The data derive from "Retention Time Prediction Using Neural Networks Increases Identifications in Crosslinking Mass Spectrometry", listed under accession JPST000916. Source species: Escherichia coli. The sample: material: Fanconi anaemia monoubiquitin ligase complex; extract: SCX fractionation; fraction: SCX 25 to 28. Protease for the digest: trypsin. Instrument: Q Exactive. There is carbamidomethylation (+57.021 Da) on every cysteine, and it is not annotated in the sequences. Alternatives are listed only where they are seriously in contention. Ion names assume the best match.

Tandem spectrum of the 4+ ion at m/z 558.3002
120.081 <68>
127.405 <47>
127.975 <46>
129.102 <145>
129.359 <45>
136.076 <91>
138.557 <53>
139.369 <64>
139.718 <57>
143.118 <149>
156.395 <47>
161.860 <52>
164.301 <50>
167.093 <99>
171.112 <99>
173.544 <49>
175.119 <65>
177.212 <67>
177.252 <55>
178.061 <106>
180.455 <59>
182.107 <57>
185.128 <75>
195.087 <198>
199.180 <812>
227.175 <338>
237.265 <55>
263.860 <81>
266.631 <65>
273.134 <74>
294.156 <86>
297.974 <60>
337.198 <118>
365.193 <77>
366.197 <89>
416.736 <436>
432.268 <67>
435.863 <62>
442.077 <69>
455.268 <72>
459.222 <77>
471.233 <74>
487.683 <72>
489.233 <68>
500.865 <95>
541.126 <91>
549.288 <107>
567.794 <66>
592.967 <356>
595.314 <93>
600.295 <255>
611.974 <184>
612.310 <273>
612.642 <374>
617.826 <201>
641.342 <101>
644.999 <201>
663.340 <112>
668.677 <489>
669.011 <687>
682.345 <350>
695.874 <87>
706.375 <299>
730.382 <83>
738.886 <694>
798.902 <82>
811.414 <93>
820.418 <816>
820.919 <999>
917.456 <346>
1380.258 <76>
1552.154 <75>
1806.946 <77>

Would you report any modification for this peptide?
No modifications to list.

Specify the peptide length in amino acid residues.
20 residues in total.

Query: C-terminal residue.
Arginine, i.e. R.

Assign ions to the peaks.
| m/z | ion |
|---|---|
| 175.119 | y1 |
| 432.268 | y3 |
| 416.736 | y7^2+ |
| 617.826 | y11^2+ |
| 682.345 | y12^2+ |
| 738.886 | y13^2+ |
| 820.418 | y14^2+ |
| 592.967 | y15^3+ |
| 917.456 | y16^2+ |
| 611.974 | y16^3+ |
| 644.999 | y17^3+ |
| 668.677 | y18^3+ |
| 706.375 | y19^3+ |
| 227.175 | b2 |
| 811.414 | y14-H2O^2+ |
| 199.180 | a2 |
| 143.118 | AV-CO internal |
| 167.093 | GH-CO internal |
| 171.112 | AV internal |
| 185.128 | LA internal |
| 195.087 | GH internal |
| 294.156 | VGH internal |
| 365.193 | AVGH internal |
| 471.233 | GHYL internal |
| 136.076 | Y immonium |
| 612.310 | y16^3+ M+1 |
| 612.642 | y16^3+ M+2 |
| 669.011 | y18^3+ M+1 |
| 820.919 | y14^2+ M+1 |

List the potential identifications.
LLAVGHYLESTVDIAESTRR
ID confidence: high, 99%

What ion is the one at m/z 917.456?
m/z 917.456 corresponds to y16^2+, i.e. the last 16 residues (GHYLESTVDIAESTRR), charge 2+.